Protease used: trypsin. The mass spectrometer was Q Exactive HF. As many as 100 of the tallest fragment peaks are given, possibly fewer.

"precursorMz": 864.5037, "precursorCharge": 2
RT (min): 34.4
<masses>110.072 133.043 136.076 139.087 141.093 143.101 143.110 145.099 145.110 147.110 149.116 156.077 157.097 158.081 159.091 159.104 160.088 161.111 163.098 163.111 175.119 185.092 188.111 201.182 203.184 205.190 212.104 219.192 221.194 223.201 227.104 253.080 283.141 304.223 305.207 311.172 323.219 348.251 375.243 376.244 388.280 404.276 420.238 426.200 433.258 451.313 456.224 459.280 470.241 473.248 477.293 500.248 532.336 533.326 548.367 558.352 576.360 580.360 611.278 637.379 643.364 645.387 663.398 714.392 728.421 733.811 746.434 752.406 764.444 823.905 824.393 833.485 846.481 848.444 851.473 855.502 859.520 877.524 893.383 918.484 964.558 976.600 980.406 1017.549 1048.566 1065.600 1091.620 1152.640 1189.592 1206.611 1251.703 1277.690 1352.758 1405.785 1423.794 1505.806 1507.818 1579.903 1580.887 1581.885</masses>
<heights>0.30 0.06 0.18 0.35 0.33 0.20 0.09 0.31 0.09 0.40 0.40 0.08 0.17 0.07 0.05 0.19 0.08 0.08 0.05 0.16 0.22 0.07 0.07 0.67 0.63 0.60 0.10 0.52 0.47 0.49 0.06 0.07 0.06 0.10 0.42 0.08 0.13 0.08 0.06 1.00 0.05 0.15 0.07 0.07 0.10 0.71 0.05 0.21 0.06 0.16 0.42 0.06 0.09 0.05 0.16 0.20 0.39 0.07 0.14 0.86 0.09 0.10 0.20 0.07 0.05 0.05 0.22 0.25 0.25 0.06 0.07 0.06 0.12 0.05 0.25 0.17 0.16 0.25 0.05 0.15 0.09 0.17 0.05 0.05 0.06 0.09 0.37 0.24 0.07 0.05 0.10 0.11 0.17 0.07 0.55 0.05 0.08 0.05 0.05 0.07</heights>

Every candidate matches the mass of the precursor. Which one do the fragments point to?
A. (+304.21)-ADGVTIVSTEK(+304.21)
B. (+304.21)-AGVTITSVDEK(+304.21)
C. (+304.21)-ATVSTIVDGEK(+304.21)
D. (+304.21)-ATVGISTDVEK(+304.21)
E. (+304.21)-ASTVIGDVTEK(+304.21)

C, (+304.21)-ATVSTIVDGEK(+304.21). Number of matched b and y ions: 5 for A, 6 for B, 19 for C, 9 for D and 7 for E.

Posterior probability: 99%
Ions assigned: 348.251 = a1, 376.244 = b1, 451.313 = y1, 459.280 = b2-H2O, 477.293 = b2, 548.367 = a3, 558.352 = b3-H2O, 576.360 = b3, 580.360 = y2, 637.379 = y3, 645.387 = b4-H2O, 663.398 = b4, 746.434 = b5-H2O, 752.406 = y4, 764.444 = b5, 851.473 = y5, 855.502 = precursor-H2O(2+), 859.520 = b6-H2O, 877.524 = b6, 964.558 = y6, 976.600 = b7, 1048.566 = y7-NH3, 1065.600 = y7, 1091.620 = b8, 1152.640 = y8, 1251.703 = y9, 1277.690 = b10, 1352.758 = y10